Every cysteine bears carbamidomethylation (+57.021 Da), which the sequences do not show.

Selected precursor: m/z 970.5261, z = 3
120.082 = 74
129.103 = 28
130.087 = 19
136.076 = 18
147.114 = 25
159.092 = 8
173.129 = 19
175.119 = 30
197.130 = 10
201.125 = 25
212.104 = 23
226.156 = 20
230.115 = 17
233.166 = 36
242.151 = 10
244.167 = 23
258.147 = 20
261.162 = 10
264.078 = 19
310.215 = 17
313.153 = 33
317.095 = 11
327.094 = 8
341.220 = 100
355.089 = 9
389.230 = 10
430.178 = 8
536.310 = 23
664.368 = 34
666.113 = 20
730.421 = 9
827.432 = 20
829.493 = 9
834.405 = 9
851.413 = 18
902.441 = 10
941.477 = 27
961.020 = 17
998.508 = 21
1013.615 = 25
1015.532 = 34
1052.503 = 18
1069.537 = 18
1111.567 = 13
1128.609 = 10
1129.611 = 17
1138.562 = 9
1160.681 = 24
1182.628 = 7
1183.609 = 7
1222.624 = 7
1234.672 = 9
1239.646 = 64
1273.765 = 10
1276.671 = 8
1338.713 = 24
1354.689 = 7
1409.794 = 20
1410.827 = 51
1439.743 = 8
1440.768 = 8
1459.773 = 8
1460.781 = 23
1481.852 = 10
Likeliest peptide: FIQGNNDLLLLTQTVGLQNYGAFLEK (prob. 0.99)
Modified residues: none
Chemical formula: C133H209N33O40
Theoretical neutral mass: 2908.5335 Da
Bond coverage: 14 of 25
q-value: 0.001
Order taken from the database: F1-I2, Q3-L8, L11-Q13, G21-A22, F23-E25
Assignments: 120.082 [F immonium], 129.103 [y1-18], 130.087 [y1-17], 136.076 [Y immonium], 147.114 [y1], 173.129 [int. TV-28], 201.125 [int. TV], 212.104 [int. TQ-18], 230.115 [int. TQ], 233.166 [a2], 242.151 [int. IQ], 258.147 [y2-18], 261.162 [b2], 536.310 [y4], 664.368 [y6], 827.432 [y7], 902.441 [b8], 941.477 [y8], 998.508 [b9-17], 1015.532 [b9], 1052.503 [y9-17], 1069.537 [y9], 1111.567 [b10-17], 1128.609 [b10], 1182.628 [y10], 1222.624 [y11-17], 1239.646 [y11], 1338.713 [y12], 1439.743 [y13]

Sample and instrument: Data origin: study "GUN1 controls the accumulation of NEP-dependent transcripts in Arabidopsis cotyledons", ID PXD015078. The sample under study is from Arabidopsis thaliana. Sample details: strain: Col-0; genotype: wild type; material: seedlings (cotyledons); treatment: lincomycin; time: 6 days after sowing; extract: soluble protein fraction. The protease here was trypsin. Acquired on Q Exactive.